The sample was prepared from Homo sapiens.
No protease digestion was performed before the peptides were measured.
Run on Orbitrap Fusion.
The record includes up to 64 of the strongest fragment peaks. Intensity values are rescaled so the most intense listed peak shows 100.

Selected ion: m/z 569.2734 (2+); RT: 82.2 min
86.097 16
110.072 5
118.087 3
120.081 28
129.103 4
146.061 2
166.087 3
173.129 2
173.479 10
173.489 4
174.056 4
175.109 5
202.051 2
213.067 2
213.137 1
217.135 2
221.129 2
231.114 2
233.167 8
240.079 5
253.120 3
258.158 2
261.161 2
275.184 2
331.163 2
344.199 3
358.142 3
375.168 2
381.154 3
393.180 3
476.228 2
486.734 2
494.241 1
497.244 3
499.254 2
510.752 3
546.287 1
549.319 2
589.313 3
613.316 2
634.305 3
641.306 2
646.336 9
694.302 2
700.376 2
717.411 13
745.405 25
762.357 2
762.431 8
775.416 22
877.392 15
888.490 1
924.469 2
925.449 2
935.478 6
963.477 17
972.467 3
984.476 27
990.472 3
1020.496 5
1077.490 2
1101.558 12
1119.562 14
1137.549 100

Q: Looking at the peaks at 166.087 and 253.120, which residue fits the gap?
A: The gap comes to 87.033. The residue that fits is serine (S), residue mass 87.032.

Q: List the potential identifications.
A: FLDQHPFSF
Conf.: 99%
Alternative assignments: nothing close

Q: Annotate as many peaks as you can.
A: y1 +F 166.087 | y2 +S 253.120 | y4 +PF 497.244 | y5 +H 634.305 | y6 +Q 762.357 | y7 +D 877.392 | y8 +L 990.472 | b2 +FL 261.161 | b5 +DQH 641.306 | b8 +PFS 972.467 | b8²⁺ 486.734 | a2 233.167 | a5 613.316 | prec 1137.549 | int DQH 381.154 | int LDQH 494.241 | imm. L/I 86.097 | imm. H 110.072 | imm. F 120.081